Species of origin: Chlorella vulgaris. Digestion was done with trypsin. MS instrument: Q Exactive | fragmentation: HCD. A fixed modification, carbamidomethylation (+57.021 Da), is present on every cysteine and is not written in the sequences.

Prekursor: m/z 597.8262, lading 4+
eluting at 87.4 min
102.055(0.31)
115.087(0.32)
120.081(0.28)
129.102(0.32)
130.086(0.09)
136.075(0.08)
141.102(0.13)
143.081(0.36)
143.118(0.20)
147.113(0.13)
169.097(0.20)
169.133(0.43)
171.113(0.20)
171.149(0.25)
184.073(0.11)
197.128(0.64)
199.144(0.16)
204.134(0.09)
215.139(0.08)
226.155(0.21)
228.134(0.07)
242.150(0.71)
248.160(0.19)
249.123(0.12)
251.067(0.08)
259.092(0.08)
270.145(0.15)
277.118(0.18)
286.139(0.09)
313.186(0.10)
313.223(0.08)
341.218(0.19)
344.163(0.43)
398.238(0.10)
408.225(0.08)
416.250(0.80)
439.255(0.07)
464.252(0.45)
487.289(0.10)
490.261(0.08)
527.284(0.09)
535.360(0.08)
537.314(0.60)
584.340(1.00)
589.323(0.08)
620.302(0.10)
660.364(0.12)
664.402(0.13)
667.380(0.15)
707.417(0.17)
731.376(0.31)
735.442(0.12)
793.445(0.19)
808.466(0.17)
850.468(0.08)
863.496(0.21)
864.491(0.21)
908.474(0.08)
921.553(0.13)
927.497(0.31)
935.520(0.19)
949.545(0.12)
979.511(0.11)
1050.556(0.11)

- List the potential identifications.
  AAVVADPKPVLEEAAPVM[Oxidation]PAPATK
Estimated confidence: almost certain, 99%

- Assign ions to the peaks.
  102.055 = immonium E, 115.087 = a2, 129.102 = y1-H2O, 130.086 = y1-NH3, 143.081 = b2, 147.113 = y1, 242.150 = b3, 248.160 = y2, 270.145 = internal PAT, 286.139 = internal VAD, 313.223 = a4, 341.218 = b4, 344.163 = internal PVM[Oxidation], 398.238 = y4-H2O, 416.250 = y4, 439.255 = internal PVLE, 464.252 = y9(2+), 487.289 = y5, 527.284 = b6, 535.360 = internal PKPVL, 584.340 = y6, 660.364 = b13(2+), 664.402 = internal PKPVLE, 667.380 = y7-CH4SO, 731.376 = y7, 863.496 = y9-CH4SO, 927.497 = y9

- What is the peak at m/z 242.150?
  The ion b3 gives the peak at m/z 242.150; it corresponds to the first 3 residues (AAV), charge 1+.

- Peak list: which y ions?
  y1, y2, y4, y5, y6, y7 and y9.